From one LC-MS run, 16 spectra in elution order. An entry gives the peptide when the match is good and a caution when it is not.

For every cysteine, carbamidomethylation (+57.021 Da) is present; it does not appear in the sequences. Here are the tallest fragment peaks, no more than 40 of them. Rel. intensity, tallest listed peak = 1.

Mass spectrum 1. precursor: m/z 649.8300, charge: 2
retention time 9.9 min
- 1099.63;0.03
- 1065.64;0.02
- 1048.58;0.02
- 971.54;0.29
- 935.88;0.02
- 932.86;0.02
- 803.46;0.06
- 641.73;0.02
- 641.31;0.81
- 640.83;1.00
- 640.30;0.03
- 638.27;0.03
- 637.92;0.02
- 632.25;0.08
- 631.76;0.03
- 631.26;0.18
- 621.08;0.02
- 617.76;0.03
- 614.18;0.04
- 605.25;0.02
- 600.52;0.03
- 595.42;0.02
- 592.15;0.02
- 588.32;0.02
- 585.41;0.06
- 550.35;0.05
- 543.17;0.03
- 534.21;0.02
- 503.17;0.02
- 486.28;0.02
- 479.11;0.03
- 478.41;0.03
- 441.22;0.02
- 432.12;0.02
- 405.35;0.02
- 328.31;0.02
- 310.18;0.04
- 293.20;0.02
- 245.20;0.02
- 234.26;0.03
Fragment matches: 234.26 (y2 +SK) | 971.54 (y9) | 486.28 (y9++) | 1099.63 (y10 +K) | 550.35 (y10++) | 328.31 (b3 +QAK) | 1065.64 (b10) | 310.18 (b3-H2O) | 1048.58 (b10-NH3) | 640.83 (precursor-H2O++)
Possible sequences:
- QAKPAPVEDESK (confidence 99%)
Precursor error: -4.6 ppm; Share of listed intensity explained: 46%

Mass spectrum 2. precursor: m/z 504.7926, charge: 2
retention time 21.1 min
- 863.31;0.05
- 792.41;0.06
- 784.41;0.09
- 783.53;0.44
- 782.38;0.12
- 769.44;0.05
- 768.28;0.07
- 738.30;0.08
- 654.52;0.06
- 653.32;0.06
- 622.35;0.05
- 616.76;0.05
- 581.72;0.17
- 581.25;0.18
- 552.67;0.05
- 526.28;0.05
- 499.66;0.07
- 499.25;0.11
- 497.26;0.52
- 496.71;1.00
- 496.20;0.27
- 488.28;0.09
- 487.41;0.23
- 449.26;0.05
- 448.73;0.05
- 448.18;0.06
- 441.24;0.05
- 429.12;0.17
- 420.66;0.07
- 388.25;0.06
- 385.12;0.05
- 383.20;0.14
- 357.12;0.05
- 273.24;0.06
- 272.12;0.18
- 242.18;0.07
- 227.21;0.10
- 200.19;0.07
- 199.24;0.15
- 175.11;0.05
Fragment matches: 175.11 (y1 +R) | 272.12 (y2 +P) | 385.12 (y3 +L) | 383.20 (b4) | 242.18 (a3) | 496.71 (precursor-NH3++)
Possible sequences:
- GDPLLQLPR (confidence 80%)
- ILGEPIGGPR (confidence 5%)
Another sequence also explains some of the peaks.

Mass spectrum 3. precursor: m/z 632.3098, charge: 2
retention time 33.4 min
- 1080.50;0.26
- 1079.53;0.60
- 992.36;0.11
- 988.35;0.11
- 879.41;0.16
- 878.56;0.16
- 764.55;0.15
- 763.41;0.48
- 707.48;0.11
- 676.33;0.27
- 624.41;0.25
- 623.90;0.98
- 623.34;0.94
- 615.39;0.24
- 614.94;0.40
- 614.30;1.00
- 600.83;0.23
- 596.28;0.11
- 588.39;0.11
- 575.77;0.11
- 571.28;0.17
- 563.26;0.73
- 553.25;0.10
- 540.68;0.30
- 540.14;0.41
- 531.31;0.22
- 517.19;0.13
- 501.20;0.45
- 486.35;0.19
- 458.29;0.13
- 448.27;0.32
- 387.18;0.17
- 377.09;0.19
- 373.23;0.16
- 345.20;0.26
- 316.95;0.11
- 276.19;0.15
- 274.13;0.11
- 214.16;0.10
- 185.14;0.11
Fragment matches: 276.19 (y2 +TR) | 377.09 (y3 +T) | 448.27 (y4 +A) | 563.26 (y5 +D) | 676.33 (y6 +I) | 763.41 (y7 +S) | 878.56 (y8 +D) | 992.36 (y9 +N) | 1079.53 (y10 +S) | 540.14 (y10++) | 575.77 (y11++ +A) | 185.14 (b2 +LA) | 501.20 (b5 +SND) | 588.39 (b6 +S) | 988.35 (b10) | 373.23 (y7-H2O++) | 571.28 (b6-NH3) | 623.34 (precursor-H2O++) | 764.55 (y7 isotope) | 1080.50 (y10 isotope)
Possible sequences:
- LASNDSIDATTR (confidence 99%)
Precursor error: -4.1 ppm; Share of listed intensity explained: 53%

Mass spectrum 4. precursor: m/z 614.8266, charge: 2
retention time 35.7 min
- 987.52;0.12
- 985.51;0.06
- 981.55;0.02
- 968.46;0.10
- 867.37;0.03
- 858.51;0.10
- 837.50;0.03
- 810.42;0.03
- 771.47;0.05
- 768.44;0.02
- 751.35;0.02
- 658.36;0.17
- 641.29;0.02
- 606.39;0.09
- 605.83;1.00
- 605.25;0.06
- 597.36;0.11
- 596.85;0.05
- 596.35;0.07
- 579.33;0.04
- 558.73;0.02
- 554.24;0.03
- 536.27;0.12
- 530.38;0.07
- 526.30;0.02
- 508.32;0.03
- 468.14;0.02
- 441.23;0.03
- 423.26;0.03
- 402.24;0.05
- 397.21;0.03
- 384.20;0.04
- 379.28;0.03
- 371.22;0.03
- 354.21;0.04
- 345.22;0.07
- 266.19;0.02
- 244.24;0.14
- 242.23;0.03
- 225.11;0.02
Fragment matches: 244.24 (y2 +PK) | 345.22 (y3 +T) | 402.24 (y4 +G) | 530.38 (y5 +Q) | 658.36 (y6 +Q) | 771.47 (y7 +I) | 858.51 (y8 +S) | 987.52 (y9 +E) | 242.23 (b2 +QL) | 371.22 (b3 +E) | 985.51 (b9) | 384.20 (y4-H2O) | 225.11 (b2-NH3) | 354.21 (b3-NH3) | 441.23 (b4-NH3) | 554.24 (b5-NH3) | 810.42 (b7-NH3) | 867.37 (b8-NH3) | 968.46 (b9-NH3) | 605.83 (precursor-H2O++)
Possible sequences:
- QLESIQQGTPK (confidence 99%)
Precursor error: -5.9 ppm; Share of listed intensity explained: 72%

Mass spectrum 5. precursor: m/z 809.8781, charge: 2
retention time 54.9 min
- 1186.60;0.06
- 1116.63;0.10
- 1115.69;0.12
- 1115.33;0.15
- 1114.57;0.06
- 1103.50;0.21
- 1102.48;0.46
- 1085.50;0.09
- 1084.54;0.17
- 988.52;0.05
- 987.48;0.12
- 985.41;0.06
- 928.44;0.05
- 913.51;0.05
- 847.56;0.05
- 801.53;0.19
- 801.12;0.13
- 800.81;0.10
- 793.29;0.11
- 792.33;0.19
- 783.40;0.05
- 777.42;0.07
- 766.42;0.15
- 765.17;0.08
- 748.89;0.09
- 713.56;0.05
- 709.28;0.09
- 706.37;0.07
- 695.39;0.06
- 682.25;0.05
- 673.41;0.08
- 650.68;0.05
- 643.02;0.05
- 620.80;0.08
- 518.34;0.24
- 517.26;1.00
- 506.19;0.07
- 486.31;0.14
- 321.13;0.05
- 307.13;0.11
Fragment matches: 307.13 (y2 +CK) | 517.26 (y4 +PL) | 673.41 (y6 +GV) | 987.48 (y10) | 1115.33 (y11 +Q) | 1186.60 (y12 +A) | 1102.48 (b12) | 783.40 (y8-H2O) | 913.51 (y9-NH3) | 486.31 (b5-H2O) | 928.44 (b10-H2O) | 985.41 (b11-H2O) | 1084.54 (b12-H2O) | 800.81 (precursor-H2O++) | 518.34 (y4 isotope) | 988.52 (y10 isotope) | 1103.50 (b12 isotope)
Possible sequences:
- ETAMAQGEGAGVPLCK (confidence 90%)
Precursor error: -4.6 ppm; Share of listed intensity explained: 61%

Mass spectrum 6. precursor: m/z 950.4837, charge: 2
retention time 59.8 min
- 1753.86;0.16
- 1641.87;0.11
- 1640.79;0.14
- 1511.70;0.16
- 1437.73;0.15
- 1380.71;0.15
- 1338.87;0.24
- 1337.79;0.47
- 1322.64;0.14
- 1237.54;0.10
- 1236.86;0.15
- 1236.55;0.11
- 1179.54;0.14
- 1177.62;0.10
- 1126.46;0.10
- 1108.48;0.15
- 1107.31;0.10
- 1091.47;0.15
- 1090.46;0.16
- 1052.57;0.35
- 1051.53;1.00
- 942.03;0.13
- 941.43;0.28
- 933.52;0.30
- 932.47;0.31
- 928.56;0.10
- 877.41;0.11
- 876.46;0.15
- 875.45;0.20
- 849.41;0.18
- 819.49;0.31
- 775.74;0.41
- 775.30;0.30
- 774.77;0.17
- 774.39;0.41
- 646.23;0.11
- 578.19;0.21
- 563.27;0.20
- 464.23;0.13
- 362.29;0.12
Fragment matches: 1051.53 (y9) | 1179.54 (y10 +K) | 1236.55 (y11 +G) | 1337.79 (y12 +T) | 775.74 (y14++ +NV) | 819.49 (y15++ +S) | 464.23 (b4) | 563.27 (b5 +V) | 849.41 (b8 +TGK) | 1511.70 (b14) | 1640.79 (b15 +E) | 1753.86 (b16 +I) | 774.39 (y7-NH3) | 646.23 (b6-H2O) | 928.56 (b9-H2O) | 941.43 (precursor-H2O++) | 1052.57 (y9 isotope) | 1338.87 (y12 isotope) | 1641.87 (b15 isotope)
Possible sequences:
- VYSNVTGKPYTSVDEIK (confidence 99%)
Precursor error: -5.1 ppm; Share of listed intensity explained: 59%

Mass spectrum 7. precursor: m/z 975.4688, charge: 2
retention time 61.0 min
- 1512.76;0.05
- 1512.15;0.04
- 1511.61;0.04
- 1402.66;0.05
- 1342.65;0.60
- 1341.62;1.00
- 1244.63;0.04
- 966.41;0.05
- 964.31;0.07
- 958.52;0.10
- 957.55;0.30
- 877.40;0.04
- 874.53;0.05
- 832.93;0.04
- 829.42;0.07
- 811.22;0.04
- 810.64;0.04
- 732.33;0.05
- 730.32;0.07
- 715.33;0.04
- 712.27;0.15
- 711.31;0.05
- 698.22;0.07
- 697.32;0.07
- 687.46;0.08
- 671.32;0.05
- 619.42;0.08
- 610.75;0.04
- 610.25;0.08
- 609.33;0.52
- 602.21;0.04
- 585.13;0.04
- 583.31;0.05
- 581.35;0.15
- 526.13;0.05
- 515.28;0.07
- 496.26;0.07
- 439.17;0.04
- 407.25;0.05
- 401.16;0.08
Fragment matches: 1244.63 (y12) | 1341.62 (y13 +P) | 671.32 (y13++) | 439.17 (b4) | 496.26 (b5 +G) | 609.33 (b6 +L) | 1402.66 (b14) | 581.35 (a6) | 966.41 (precursor-H2O++) | 610.25 (b6 isotope) | 1342.65 (y13 isotope)
Possible sequences:
- SDVHGLPPAAENVDAVCAK (confidence 90%)
Precursor error: -4.2 ppm; Share of listed intensity explained: 58%

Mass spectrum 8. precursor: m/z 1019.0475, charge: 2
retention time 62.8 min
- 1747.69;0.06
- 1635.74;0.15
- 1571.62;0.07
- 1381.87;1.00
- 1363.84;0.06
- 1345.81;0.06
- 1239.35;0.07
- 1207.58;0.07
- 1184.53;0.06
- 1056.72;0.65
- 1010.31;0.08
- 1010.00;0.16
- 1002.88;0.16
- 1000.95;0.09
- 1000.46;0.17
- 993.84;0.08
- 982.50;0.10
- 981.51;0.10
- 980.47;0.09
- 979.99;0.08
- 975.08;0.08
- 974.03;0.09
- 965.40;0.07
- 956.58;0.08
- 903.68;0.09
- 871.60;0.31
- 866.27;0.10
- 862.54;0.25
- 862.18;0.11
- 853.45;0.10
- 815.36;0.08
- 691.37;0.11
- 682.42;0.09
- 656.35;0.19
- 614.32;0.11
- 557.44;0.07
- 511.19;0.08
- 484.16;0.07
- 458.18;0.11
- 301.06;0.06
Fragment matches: 871.60 (y8) | 1056.72 (y10 +GK) | 1381.87 (y13 +PID) | 691.37 (y13++) | 862.54 (y17++) | 484.16 (b5) | 656.35 (b7 +GD) | 866.27 (b9 +PI) | 981.51 (b10 +D) | 1635.74 (b17) | 982.50 (y9-NH3) | 1363.84 (y13-H2O) | 682.42 (y13-H2O++) | 853.45 (y8-H2O or y17-H2O++) | 1010.00 (precursor-H2O++)
Possible sequences:
- VVDGLGDPIDGKGPVTDVKR (confidence 90%)
Precursor error: -4.8 ppm; Share of listed intensity explained: 61%

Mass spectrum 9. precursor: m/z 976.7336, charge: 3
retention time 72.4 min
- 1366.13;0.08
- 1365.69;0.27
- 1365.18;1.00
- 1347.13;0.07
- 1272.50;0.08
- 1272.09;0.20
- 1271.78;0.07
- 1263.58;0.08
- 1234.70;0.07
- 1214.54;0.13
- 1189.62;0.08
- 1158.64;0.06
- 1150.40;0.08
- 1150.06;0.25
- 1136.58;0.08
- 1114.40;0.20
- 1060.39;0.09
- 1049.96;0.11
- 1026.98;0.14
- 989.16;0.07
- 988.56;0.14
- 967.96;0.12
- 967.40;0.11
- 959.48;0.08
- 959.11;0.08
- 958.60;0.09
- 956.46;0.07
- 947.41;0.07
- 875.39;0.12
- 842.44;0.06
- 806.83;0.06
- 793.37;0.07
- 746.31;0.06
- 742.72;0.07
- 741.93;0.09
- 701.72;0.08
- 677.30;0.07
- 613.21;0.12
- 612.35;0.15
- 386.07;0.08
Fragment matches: 967.40 (y8) | 677.30 (y11++ +QEE) | 741.93 (y12++ +E) | 806.83 (y13++ +E) | 1049.96 (y18++) | 1114.40 (y19++ +E) | 1150.06 (y20++ +A) | 1214.54 (y21++ +E) | 1272.09 (y22++ +D) | 1365.18 (y24++ +GE) | 386.07 (b4) | 1060.39 (b10) | 612.35 (b6-H2O)
Possible sequences:
- AQGEDEAEDDGEAEEQEEETLDFSKK (confidence 90%)
Precursor error: -5.5 ppm; Share of listed intensity explained: 51%

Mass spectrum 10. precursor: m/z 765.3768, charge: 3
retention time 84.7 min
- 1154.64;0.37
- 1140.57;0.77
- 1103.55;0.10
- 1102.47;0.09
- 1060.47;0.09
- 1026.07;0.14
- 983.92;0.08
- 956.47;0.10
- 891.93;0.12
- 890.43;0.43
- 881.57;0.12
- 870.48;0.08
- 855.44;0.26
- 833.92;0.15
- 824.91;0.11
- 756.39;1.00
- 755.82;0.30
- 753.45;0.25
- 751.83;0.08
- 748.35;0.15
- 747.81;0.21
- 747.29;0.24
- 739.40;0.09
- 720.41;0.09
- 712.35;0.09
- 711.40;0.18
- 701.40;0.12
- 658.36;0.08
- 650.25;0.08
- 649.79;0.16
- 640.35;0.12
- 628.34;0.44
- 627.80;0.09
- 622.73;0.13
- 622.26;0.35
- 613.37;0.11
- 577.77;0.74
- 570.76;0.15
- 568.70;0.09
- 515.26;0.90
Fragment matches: 515.26 (y5) | 628.34 (y6 +L) | 756.39 (y7 +Q) | 855.44 (y8 +V) | 956.47 (y9 +T) | 1154.64 (y11 +PT) | 577.77 (y11++) | 613.37 (y12++ +A) | 1140.57 (b10) | 570.76 (b10++) | 720.41 (b13++ +PTT) | 833.92 (b15++ +VQ) | 890.43 (b16++ +L) | 1060.47 (b20++) | 739.40 (y7-NH3) | 711.40 (b13-H2O++) | 824.91 (b15-H2O++) | 881.57 (b16-H2O++)
Possible sequences:
- FTEKDGIDYAPTTVQLPGGER (confidence 90%)
Precursor error: -6.1 ppm; Share of listed intensity explained: 66%

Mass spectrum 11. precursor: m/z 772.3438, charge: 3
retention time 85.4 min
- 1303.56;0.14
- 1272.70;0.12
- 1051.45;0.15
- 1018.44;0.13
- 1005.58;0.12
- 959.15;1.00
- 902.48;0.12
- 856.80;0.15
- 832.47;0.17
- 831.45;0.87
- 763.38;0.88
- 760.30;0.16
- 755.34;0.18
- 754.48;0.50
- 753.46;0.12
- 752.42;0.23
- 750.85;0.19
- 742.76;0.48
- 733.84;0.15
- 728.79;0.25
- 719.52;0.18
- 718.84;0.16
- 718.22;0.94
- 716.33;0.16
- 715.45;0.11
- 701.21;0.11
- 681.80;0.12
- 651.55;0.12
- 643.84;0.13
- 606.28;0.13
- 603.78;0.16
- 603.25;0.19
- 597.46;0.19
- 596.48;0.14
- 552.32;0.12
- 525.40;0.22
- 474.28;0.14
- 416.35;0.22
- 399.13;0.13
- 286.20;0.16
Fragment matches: 474.28 (y4) | 603.25 (y5 +E) | 718.22 (y6 +D) | 831.45 (y7 +I) | 416.35 (y7++) | 1051.45 (y9 +GY) | 742.76 (b13++) | 856.80 (b15++ +ID) | 701.21 (y6-NH3) | 716.33 (b6-H2O) | 1303.56 (b12-H2O) | 733.84 (y13++ or b13-H2O++) | 832.47 (y7 isotope)
Possible sequences:
- ETFDQLDKDGDGYIDEAEVR (confidence 90%)
Precursor error: -6.1 ppm; Share of listed intensity explained: 39%

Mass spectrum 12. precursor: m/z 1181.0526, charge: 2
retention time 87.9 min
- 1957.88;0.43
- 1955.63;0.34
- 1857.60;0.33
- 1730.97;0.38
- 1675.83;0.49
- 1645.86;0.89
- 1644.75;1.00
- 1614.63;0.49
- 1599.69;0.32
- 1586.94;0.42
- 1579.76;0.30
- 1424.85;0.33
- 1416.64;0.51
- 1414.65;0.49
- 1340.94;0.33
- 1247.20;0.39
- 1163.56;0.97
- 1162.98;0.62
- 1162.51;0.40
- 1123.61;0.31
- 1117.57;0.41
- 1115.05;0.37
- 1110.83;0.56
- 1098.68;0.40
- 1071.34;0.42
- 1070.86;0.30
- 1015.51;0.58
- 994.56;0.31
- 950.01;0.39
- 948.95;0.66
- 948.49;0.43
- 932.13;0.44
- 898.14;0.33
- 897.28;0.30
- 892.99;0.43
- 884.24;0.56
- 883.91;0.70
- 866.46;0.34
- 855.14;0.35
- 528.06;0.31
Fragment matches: 1015.51 (y12) | 1162.51 (y13 +F) | 1414.65 (y15 +DH) | 1614.63 (y17 +EA) | 892.99 (y19++ +AV) | 1123.61 (y24++) | 1675.83 (b17) | 1070.86 (b23-H2O++ or b23-NH3++)
Possible sequences:
- DAGAFDAVEADHFSQGGAGAVALGK (confidence 90%)
Precursor error: -5.4 ppm; Share of listed intensity explained: 19%

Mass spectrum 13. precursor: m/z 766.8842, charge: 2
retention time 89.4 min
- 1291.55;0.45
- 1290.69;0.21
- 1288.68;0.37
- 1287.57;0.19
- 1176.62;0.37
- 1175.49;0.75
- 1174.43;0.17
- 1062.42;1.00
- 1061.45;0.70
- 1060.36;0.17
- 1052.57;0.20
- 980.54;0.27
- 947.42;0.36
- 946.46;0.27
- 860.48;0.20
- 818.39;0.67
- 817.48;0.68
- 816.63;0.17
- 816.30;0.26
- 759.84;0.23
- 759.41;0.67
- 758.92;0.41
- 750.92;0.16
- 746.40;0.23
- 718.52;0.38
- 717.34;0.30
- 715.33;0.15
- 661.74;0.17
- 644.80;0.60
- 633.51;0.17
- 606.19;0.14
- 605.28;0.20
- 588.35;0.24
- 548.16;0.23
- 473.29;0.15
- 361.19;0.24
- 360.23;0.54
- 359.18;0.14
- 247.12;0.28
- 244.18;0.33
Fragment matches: 244.18 (y2 +PK) | 359.18 (y3 +D) | 816.30 (y8) | 1060.36 (y10 +DE) | 247.12 (b2 +FV) | 360.23 (b3 +L) | 473.29 (b4 +L) | 588.35 (b5 +D) | 717.34 (b6 +E) | 1174.43 (b11)
Possible sequences:
- FVLLDEPTAGMDPK (confidence 85%)
- something unlisted (confidence 15%)
Precursor error: -3.5 ppm; Share of listed intensity explained: 19%

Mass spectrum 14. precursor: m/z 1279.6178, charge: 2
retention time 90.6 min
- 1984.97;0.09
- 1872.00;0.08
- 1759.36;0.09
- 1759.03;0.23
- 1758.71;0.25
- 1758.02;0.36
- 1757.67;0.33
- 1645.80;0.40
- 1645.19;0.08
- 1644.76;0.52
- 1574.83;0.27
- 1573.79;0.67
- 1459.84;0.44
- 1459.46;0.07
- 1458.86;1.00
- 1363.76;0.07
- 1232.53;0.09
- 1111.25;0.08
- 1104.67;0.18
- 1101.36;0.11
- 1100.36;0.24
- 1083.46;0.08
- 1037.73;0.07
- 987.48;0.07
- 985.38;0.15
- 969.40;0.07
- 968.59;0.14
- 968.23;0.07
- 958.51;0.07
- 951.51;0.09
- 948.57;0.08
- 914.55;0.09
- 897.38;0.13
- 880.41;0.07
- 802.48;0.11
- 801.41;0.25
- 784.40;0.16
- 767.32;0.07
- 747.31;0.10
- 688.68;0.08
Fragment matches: 747.31 (y7) | 1104.67 (y10 +TQQ) | 1232.53 (y11 +Q) | 1458.86 (y13 +PE) | 1573.79 (y14 +D) | 1644.76 (y15 +A) | 1758.02 (y16 +I) | 1984.97 (y18 +NI) | 801.41 (b7) | 914.55 (b8 +I) | 985.38 (b9 +A) | 1100.36 (b10 +D) | 784.40 (b7-NH3) | 897.38 (b8-NH3) | 968.59 (b9-NH3) | 1083.46 (b10-NH3) | 802.48 (b7 isotope) | 969.40 (b9-NH3 isotope) | 1101.36 (b10 isotope) | 1574.83 (y14 isotope)
Possible sequences:
- NLCDANIIADPEQTQQTGDTLIK (confidence 90%)
Precursor error: -4.7 ppm; Share of listed intensity explained: 63%

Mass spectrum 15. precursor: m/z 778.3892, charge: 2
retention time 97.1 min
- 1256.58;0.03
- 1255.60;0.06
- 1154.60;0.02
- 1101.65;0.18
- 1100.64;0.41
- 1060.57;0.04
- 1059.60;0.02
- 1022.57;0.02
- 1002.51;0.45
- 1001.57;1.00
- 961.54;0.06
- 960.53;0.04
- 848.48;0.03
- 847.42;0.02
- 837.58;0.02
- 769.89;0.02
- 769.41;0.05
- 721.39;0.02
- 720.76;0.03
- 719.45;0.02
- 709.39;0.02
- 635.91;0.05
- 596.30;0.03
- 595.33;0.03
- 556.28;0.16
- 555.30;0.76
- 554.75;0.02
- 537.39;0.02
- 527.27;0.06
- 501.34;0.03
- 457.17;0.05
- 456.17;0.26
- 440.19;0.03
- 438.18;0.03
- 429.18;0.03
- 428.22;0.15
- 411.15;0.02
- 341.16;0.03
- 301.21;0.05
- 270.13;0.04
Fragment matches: 301.21 (y3 +PGK) | 1001.57 (y9) | 501.34 (y9++) | 1100.64 (y10 +V) | 270.13 (b3 +DPG) | 456.17 (b4 +W) | 555.30 (b5 +V) | 1154.60 (b10) | 1255.60 (b11 +T) | 438.18 (b4-H2O) | 537.39 (b5-H2O) | 428.22 (a4) | 527.27 (a5) | 769.41 (precursor-H2O++) | 457.17 (b4 isotope) | 556.28 (b5 isotope) | 1002.51 (y9 isotope) | 1101.65 (y10 isotope) | 1256.58 (b11 isotope)
Possible sequences:
- DPGWVPPELYTPGK (confidence 90%)
Precursor error: -5.1 ppm; Share of listed intensity explained: 87%

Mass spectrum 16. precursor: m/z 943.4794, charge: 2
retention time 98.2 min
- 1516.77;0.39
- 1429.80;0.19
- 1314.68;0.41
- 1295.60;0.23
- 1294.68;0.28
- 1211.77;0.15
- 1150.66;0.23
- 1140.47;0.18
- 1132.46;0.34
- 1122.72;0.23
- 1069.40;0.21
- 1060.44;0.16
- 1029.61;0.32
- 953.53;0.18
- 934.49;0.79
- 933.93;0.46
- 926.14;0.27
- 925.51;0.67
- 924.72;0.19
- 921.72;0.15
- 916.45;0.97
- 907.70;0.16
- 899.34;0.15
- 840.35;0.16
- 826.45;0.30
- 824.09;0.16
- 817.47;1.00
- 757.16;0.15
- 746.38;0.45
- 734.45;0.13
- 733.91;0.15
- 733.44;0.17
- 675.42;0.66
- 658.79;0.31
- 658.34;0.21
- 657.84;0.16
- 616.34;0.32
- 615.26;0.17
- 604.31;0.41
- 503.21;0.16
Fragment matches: 503.21 (y5) | 604.31 (y6 +T) | 675.42 (y7 +A) | 746.38 (y8 +A) | 817.47 (y9 +A) | 916.45 (y10 +V) | 1029.61 (y11 +I) | 1314.68 (y14 +GDL) | 657.84 (y14++) | 1429.80 (y15 +D) | 1516.77 (y16 +S) | 1140.47 (b12) | 1211.77 (b13 +A) | 840.35 (b9-NH3) | 953.53 (b10-NH3) | 934.49 (precursor-H2O++)
Possible sequences:
- QGAISDGDLIVAAATGVDGR (confidence 99%)
Precursor error: -5.2 ppm; Share of listed intensity explained: 53%

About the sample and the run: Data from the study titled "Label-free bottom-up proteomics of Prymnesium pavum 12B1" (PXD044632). The origin of the sample is Prymnesium parvum. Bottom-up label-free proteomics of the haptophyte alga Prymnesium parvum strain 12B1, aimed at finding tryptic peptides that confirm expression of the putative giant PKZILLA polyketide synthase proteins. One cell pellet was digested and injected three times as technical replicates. Lyophilized cells lysed in urea/SDS buffer, sonicated, reduced (DTT), alkylated (IAA), trypsin digested; nanoLC C18 (150 mm) 183-min gradient, Orbitrap Fusion positive mode, data-dependent HCD with ion-trap MS2. Sample conditions: strain: 12B1; material: lyophilized cell pellet; extract: tryptic peptides (urea/SDS lysate). Enzymatic digestion was performed using trypsin. Precursors were fragmented using CID; instrument: Orbitrap Fusion. Fragment m/z values are accurate only to about 0.5.